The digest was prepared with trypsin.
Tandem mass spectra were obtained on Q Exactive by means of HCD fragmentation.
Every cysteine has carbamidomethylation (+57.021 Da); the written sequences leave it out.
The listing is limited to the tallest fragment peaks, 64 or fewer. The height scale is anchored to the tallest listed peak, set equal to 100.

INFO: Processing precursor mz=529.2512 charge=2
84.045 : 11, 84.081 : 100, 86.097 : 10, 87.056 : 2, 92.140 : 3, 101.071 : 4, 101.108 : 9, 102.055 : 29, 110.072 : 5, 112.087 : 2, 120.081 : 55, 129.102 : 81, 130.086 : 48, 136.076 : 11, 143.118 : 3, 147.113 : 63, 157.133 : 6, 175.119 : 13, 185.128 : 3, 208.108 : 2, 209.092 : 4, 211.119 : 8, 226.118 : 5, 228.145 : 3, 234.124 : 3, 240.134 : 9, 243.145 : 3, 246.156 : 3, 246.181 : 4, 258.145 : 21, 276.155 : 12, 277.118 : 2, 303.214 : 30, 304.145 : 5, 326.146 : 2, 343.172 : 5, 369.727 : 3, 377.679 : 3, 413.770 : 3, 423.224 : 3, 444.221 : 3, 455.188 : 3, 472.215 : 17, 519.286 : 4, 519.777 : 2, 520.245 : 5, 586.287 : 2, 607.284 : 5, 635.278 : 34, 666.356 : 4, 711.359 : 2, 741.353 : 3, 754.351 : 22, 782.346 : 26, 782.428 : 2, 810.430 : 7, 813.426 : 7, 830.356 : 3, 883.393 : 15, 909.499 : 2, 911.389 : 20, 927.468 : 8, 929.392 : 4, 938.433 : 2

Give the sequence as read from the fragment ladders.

The precursor at m/z 529.2512, charge 2+, has a neutral mass of 1056.488 Da.

Series: y; read from: C-terminus; start: water plus a proton (19.018):
y1 147.113: +128.095 = K
y2 276.155: +129.042 = E
y3 423.224: +147.069 = F
y4 586.287: +163.063 = Y
y6 830.356: +244.069 = a gap (could be D + E, or M(+15.99) + P, in either order)
Step from the final y ion to the whole peptide (MH+): 227.14 = a gap (could be A + R, or L/I + N, or Q + V, in either order)

Stepping through the b ions from the N-terminus, beginning from a proton (1.007):
b2 228.145: +227.138 = a gap (could be A + R, or L/I + N, or Q + V, in either order)
b3 343.172: +115.027 = D
b4 472.215: +129.043 = E
b5 635.278: +163.063 = Y
b6 782.346: +147.068 = F
b7 911.389: +129.043 = E
How far from the last b ion to MH+ minus water? 128.10 = K

Sequence with mass gaps: {227.138}DEYFEK.

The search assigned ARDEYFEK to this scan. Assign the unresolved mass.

- AR: calculated 227.138, observed 227.138
Its calculated mass is 1056.488 Da, and the precursor gives 1056.488.

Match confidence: 99%
Ions assigned:
m/z 147.11: y1
m/z 276.16: y2
m/z 423.22: y3
m/z 586.29: y4
m/z 830.36: y6
m/z 228.15: b2
m/z 343.17: b3
m/z 472.22: b4
m/z 635.28: b5
m/z 782.35: b6
m/z 911.39: b7
m/z 129.10: y1-H2O
m/z 130.09: y1-NH3
m/z 258.15: y2-H2O
m/z 211.12: b2-NH3
m/z 326.15: b3-NH3
m/z 455.19: b4-NH3
m/z 444.22: a4
m/z 607.28: a5
m/z 754.35: a6
m/z 883.39: a7
m/z 520.25: precursor-H2O 2+
m/z 277.12: FE internal
m/z 84.05: Imm-E-H2O
m/z 84.08: Imm-K-NH3
m/z 101.11: Imm-K
m/z 102.06: Imm-E
m/z 112.09: Imm-R-NH3
m/z 120.08: Imm-F
m/z 136.08: Imm-Y